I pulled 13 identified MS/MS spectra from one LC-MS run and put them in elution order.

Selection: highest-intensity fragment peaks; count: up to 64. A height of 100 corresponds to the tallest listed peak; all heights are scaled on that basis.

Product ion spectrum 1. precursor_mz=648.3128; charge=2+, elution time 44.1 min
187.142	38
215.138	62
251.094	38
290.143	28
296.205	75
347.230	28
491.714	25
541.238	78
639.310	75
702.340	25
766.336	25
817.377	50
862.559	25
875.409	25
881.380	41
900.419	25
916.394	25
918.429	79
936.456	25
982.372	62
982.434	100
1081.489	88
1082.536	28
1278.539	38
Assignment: LTVTDM[+15.9949]DSIER (high)
Marked peaks: [(187.142, "a2"), (215.138, "b2"), (491.714, "y8^2+"), (541.238, "y9^2+"), (639.310, "parent-H2O^2+"), (766.336, "y6"), (817.377, "y7-CH4SO"), (881.380, "y7"), (982.434, "y8"), (1081.489, "y9")]

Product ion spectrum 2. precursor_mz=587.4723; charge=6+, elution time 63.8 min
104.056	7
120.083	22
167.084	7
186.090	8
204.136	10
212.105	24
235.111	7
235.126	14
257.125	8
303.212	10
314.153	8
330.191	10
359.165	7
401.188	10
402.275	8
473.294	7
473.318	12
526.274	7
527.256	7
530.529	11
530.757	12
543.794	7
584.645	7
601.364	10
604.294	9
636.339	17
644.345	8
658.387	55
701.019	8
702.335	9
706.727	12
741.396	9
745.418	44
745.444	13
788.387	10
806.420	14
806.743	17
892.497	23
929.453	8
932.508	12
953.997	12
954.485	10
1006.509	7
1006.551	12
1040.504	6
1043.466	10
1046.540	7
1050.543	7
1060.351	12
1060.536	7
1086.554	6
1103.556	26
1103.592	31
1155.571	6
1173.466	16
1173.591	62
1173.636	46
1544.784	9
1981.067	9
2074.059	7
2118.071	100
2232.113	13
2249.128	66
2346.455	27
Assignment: HPLPHSHPHLQRPMLQPNMPAPNFSGQAVVGK (high)
Marked peaks: [(120.083, "imm(F)"), (204.136, "y2"), (212.105, "internal PN"), (257.125, "internal GQA"), (330.191, "b3-H2O"), (402.275, "y4"), (473.318, "y5"), (527.256, "internal PAPNF"), (584.645, "parent-NH3^6+"), (601.364, "y6"), (636.339, "y13^2+"), (658.387, "y7"), (745.418, "y8"), (788.387, "b7-H2O"), (806.420, "b7"), (892.497, "y9"), (953.997, "b16^2+"), (1006.551, "y10"), (1040.504, "b9"), (1050.543, "b18-H2O^2+"), (1086.554, "y11-NH3"), (1103.592, "y11"), (1173.591, "b20^2+"), (2118.071, "b18"), (2232.113, "b19-NH3"), (2249.128, "b19")]

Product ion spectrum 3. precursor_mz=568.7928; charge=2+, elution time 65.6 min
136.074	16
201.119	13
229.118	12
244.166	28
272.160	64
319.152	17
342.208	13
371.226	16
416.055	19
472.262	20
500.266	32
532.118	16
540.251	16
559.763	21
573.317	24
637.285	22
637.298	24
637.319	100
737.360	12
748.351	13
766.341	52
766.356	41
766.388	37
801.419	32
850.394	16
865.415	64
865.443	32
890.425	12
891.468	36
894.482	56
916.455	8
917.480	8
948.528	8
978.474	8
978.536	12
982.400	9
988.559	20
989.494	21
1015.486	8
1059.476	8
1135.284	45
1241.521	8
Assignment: SALVEPFM[+15.9949]AR (high)
Marked peaks: [(244.166, "a3"), (272.160, "b3"), (319.152, "y5^2+"), (371.226, "b4"), (500.266, "b5"), (540.251, "y4"), (637.319, "y5"), (748.351, "y6-H2O"), (766.356, "y6"), (801.419, "y7-CH4SO"), (865.415, "y7")]

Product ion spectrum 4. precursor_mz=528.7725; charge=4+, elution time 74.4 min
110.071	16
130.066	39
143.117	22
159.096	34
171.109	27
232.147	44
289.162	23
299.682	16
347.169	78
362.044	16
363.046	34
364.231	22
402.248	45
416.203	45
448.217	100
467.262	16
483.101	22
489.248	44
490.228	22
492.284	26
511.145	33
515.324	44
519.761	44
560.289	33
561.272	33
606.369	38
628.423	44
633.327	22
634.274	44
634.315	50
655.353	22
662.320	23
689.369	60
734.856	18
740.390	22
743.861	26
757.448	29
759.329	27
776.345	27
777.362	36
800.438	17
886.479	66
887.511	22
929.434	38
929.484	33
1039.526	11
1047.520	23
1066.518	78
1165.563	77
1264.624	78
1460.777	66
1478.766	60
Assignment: MRQPITSDHVVLTWTDGR (very high)
Marked peaks: [(110.071, "imm(H)"), (347.169, "y3"), (416.203, "b3"), (448.217, "y4"), (689.369, "b12^2+"), (734.856, "y13-H2O^2+"), (743.861, "y13^2+"), (929.434, "b8"), (929.484, "y8-H2O"), (1066.518, "b9"), (1165.563, "b10"), (1264.624, "b11"), (1460.777, "b13-H2O"), (1478.766, "b13")]

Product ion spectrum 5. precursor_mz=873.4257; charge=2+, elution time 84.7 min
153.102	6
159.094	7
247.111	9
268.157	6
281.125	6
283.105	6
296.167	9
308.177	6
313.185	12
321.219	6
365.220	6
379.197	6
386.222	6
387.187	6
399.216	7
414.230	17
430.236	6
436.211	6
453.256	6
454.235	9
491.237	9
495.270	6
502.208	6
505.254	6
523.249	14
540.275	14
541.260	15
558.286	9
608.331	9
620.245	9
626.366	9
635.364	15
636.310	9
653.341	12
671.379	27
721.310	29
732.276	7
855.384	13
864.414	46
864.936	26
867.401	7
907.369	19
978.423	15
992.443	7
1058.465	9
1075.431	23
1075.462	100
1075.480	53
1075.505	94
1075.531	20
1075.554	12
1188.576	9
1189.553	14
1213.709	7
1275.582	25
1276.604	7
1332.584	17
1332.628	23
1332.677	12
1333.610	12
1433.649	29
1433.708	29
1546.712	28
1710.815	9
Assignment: QALTGSLPAWTESNDR (high)
Marked peaks: [(159.094, "imm(W)"), (313.185, "b3"), (414.230, "b4"), (454.235, "b5-NH3"), (540.275, "b6-H2O"), (541.260, "b6-NH3"), (558.286, "b6"), (671.379, "b7"), (721.310, "y6"), (864.414, "parent-H2O^2+"), (978.423, "y8"), (1058.465, "y9-NH3"), (1075.480, "y9"), (1188.576, "y10"), (1275.582, "y11"), (1332.628, "y12"), (1433.649, "y13")]

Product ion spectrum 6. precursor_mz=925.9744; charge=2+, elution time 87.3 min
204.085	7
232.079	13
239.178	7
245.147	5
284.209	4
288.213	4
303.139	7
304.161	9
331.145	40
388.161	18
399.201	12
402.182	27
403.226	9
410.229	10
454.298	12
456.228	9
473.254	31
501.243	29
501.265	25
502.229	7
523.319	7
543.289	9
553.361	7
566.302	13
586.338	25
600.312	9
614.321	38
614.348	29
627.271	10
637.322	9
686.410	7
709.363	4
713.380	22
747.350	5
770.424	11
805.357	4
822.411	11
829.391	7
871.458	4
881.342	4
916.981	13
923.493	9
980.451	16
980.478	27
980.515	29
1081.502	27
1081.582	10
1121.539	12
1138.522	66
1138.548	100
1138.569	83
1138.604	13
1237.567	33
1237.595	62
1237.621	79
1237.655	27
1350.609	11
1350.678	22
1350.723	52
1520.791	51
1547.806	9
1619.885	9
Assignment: C[+57.0215]AVGLIVGTGTNAAYVER (very high)
Marked peaks: [(232.079, "b2"), (304.161, "y2"), (331.145, "b3"), (388.161, "b4"), (403.226, "y3"), (473.254, "a5"), (501.243, "b5"), (566.302, "y4"), (586.338, "a6"), (614.321, "b6"), (637.322, "y5"), (770.424, "b8"), (822.411, "y7"), (871.458, "b9"), (916.981, "parent-H2O^2+"), (980.478, "y9"), (1121.539, "y11-NH3"), (1138.548, "y11"), (1237.621, "y12"), (1350.723, "y13"), (1520.791, "y15"), (1547.806, "b16"), (1619.885, "y16")]

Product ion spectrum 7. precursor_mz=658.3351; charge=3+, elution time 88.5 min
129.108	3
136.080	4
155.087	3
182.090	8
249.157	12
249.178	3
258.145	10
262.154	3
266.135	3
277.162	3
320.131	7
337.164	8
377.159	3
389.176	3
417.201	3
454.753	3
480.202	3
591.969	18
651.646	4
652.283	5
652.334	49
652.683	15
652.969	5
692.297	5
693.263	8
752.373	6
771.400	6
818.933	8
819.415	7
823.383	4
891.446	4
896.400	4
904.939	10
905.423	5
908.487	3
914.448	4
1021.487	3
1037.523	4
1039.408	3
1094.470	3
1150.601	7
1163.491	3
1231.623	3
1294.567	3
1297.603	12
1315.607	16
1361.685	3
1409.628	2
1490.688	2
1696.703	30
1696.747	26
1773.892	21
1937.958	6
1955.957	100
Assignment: QAHGMANILEDRFTLEK (high)
Marked peaks: [(182.090, "b2-H2O"), (258.145, "y2-H2O"), (320.131, "b3-NH3"), (337.164, "b3"), (377.159, "b4-NH3"), (454.753, "y7^2+"), (591.969, "y15^3+"), (652.334, "parent-H2O^3+"), (692.297, "b7-H2O"), (818.933, "y14^2+"), (823.383, "b8"), (891.446, "y7-NH3"), (904.939, "b16-H2O^2+"), (905.423, "b16-NH3^2+"), (908.487, "y7"), (914.448, "y16-NH3^2+"), (1037.523, "y8"), (1150.601, "y9"), (1773.892, "y15")]

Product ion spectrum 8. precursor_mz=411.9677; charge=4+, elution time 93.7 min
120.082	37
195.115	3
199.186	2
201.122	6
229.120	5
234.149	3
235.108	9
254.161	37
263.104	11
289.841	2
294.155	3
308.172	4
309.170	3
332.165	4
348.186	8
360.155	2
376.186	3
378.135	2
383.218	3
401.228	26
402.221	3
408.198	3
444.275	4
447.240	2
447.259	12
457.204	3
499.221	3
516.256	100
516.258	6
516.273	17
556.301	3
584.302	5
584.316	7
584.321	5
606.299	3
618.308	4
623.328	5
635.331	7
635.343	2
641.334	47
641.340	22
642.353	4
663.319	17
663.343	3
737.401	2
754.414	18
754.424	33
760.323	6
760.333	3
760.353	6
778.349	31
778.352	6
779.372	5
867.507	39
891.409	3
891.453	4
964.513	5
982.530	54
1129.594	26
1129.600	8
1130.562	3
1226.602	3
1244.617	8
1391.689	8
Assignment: RPFDFDLLGHVNSK (very high)
Marked peaks: [(120.082, "imm(F)"), (201.122, "b3^2+"), (229.120, "internal DL"), (234.149, "y2"), (235.108, "internal FD-CO"), (254.161, "b2"), (263.104, "internal FD"), (289.841, "y8^3+"), (294.155, "internal GHV"), (308.172, "internal LGH"), (332.165, "b5^2+"), (348.186, "y3"), (360.155, "internal PFD"), (376.186, "internal FDL"), (383.218, "b3-H2O"), (401.228, "b3"), (408.198, "internal GHVN"), (447.259, "y4"), (499.221, "b4-NH3"), (516.256, "b4"), (556.301, "y10-H2O^2+"), (584.316, "y5"), (623.328, "y6-H2O"), (635.331, "a5"), (641.334, "y6"), (663.319, "b5"), (737.401, "y7-NH3"), (754.424, "y7"), (760.333, "b6-H2O"), (778.352, "b6"), (867.507, "y8"), (891.453, "b7"), (964.513, "y9-H2O"), (982.530, "y9"), (1129.600, "y10"), (1226.602, "y11-H2O"), (1244.617, "y11"), (1391.689, "y12")]

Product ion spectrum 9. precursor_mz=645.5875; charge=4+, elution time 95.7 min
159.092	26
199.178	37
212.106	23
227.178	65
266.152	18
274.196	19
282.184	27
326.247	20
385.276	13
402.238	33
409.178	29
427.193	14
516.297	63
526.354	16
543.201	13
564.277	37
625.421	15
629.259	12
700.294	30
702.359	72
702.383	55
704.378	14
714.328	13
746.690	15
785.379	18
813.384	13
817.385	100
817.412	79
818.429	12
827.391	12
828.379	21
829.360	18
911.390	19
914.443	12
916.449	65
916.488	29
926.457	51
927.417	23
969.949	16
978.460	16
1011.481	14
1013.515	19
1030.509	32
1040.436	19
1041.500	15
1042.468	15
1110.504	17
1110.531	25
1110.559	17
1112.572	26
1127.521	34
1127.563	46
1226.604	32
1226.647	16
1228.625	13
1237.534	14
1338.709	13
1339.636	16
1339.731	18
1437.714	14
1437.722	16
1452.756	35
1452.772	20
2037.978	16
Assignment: ILVSLVQANRDENPNVDWNQVR (high)
Marked peaks: [(159.092, "imm(W)"), (199.178, "a2"), (227.178, "b2"), (326.247, "b3"), (402.238, "y3"), (516.297, "y4"), (526.354, "b5"), (564.277, "y9^2+"), (625.421, "b6"), (702.359, "y5"), (817.385, "y6"), (916.449, "y7"), (1030.509, "y8"), (1110.531, "y9-NH3"), (1127.563, "y9"), (1338.709, "b12"), (1452.772, "b13")]

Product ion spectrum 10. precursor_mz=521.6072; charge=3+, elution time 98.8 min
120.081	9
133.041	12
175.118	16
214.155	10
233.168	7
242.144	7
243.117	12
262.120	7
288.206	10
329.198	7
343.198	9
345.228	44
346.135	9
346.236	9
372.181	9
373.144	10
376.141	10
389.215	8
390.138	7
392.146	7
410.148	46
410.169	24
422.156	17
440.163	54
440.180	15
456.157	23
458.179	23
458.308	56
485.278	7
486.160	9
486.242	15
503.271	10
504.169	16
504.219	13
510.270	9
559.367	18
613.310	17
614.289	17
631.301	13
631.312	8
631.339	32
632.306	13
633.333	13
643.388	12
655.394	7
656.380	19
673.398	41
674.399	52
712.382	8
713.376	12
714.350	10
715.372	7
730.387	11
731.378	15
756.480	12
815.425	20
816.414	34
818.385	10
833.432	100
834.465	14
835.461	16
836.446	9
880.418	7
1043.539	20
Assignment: QLFNQVC[+57.0215]NTIGLR (very high)
Marked peaks: [(120.081, "imm(F)"), (175.118, "y1"), (214.155, "a2"), (262.120, "internal FN"), (288.206, "y2"), (345.228, "y3"), (389.215, "b3"), (458.308, "y4"), (486.242, "b4-NH3"), (503.271, "b4"), (559.367, "y5"), (613.310, "b5-H2O"), (614.289, "b5-NH3"), (631.312, "b5"), (655.394, "y6-H2O"), (656.380, "y6-NH3"), (673.398, "y6"), (712.382, "b6-H2O"), (730.387, "b6"), (815.425, "y7-H2O"), (816.414, "y7-NH3"), (833.432, "y7"), (1043.539, "y9-NH3")]

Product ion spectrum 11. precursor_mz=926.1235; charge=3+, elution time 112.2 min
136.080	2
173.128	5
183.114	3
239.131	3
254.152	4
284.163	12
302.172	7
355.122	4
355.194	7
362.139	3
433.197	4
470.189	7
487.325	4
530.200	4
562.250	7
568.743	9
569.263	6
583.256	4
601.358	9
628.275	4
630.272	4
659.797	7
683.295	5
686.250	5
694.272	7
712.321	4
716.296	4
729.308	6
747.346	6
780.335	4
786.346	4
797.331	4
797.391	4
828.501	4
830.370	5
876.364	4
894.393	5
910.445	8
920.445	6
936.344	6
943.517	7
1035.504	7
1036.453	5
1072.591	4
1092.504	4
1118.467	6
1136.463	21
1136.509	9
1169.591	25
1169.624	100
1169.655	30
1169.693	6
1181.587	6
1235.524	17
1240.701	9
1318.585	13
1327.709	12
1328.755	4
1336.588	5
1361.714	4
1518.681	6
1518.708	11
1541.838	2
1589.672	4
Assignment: SITMENAM[+15.9949]GNAVTLSAPEDQVNNLLK (high)
Marked peaks: [(173.128, "a2"), (183.114, "b2-H2O"), (284.163, "b3-H2O"), (302.172, "b3"), (362.139, "internal TME"), (470.189, "internal PEDQ"), (487.325, "y4"), (562.250, "b5"), (601.358, "y5"), (747.346, "b7"), (828.501, "y7"), (830.370, "b8-CH4SO"), (876.364, "b8-H2O"), (920.445, "parent-NH3^3+"), (943.517, "y8"), (1118.467, "b11-H2O"), (1136.463, "b11"), (1169.624, "y10"), (1235.524, "b12"), (1318.585, "b13-H2O"), (1327.709, "y12"), (1336.588, "b13"), (1518.681, "b15-H2O"), (1541.838, "y14")]

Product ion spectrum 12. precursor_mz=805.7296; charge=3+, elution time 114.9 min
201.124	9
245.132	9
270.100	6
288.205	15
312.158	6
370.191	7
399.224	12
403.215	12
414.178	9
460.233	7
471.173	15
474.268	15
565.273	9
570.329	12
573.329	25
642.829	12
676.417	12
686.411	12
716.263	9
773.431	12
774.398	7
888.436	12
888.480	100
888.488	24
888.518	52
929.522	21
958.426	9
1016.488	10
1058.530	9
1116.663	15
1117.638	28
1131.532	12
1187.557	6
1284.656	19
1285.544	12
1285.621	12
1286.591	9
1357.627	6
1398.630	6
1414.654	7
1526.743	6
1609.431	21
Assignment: MLLVAGSSGEADPEEDQLVADLR (high)
Marked peaks: [(245.132, "b2"), (288.205, "y2"), (399.224, "y7-NH3^2+"), (471.173, "internal DPEE"), (474.268, "y4"), (573.329, "y5"), (642.829, "y11^2+"), (686.411, "y6"), (929.522, "y8"), (1016.488, "b11"), (1058.530, "y9"), (1131.532, "b12"), (1284.656, "y11"), (1357.627, "b14")]

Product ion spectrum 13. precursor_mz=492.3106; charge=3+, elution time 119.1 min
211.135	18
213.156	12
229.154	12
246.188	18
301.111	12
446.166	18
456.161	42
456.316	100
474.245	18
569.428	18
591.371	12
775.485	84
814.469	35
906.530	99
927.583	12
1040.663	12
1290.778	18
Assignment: LALHILNMLPIVK (very high)
Marked peaks: [(229.154, "y2-NH3"), (456.316, "y4"), (775.485, "b7"), (906.530, "b8"), (927.583, "y8"), (1040.663, "y9"), (1290.778, "y11")]

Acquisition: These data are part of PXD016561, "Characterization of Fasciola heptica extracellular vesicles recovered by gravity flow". Derived from Fasciola hepatica. The study characterises the protein cargo of extracellular vesicles released in vitro by adult Fasciola hepatica and isolated by a gravity flow dialysis method, comparing it with vesicles from differential centrifugation, and tests their immunomodulatory effects on murine dendritic cells. The deposited data are a shotgun proteomics identification of the gravity-flow vesicles. Extracellular vesicles from 5 h adult worm excretory-secretory culture, concentrated by gravity flow dialysis (1000 kDa) and 0.2 µm filtered; in-solution trypsin digestion, C18 stage tip, nanoLC-ESI-MS/MS on Orbitrap Fusion, Mascot/Scaffold search. Sample conditions: material: extracellular vesicles from excretory-secretory products; time: adult stage, 5 h culture; extract: gravity flow dialysis isolation. The proteins underwent trypsin digestion.